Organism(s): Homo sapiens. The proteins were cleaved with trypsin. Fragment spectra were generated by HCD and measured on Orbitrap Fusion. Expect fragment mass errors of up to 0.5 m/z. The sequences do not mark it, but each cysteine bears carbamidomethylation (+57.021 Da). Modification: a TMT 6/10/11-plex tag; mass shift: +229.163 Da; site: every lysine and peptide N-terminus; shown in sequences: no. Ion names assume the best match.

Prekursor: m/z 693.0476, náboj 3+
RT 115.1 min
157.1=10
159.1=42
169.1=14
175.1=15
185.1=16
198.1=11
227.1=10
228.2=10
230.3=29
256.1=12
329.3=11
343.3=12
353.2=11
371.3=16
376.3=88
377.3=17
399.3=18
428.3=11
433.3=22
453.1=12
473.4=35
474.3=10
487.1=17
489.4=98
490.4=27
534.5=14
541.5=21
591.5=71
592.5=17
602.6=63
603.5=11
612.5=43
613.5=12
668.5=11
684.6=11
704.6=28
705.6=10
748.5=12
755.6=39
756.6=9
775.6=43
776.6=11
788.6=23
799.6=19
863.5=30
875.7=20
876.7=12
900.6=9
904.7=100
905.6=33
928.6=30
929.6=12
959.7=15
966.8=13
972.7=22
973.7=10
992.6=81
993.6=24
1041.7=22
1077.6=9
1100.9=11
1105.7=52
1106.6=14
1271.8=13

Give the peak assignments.
376.3	y1 +K
489.4	y2 +I
602.6	y3 +I
788.6	y4 +W
875.7	y5 +S
972.7	y6 +P
487.1	y6²⁺
343.3	b1 +L
748.5	b4 +M[Oxidation]EE
863.5	b5 +D
992.6	b6 +E
1105.7	b7 +L
591.5	a3
159.1	imm. W
377.3	y1 M+1
603.5	y3 M+1
876.7	y5 M+1
973.7	y6 M+1
993.6	b6 M+1
1106.6	b7 M+1

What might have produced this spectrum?
LM[Oxidation]EEDELPSWIIK
Posterior probability: 0.99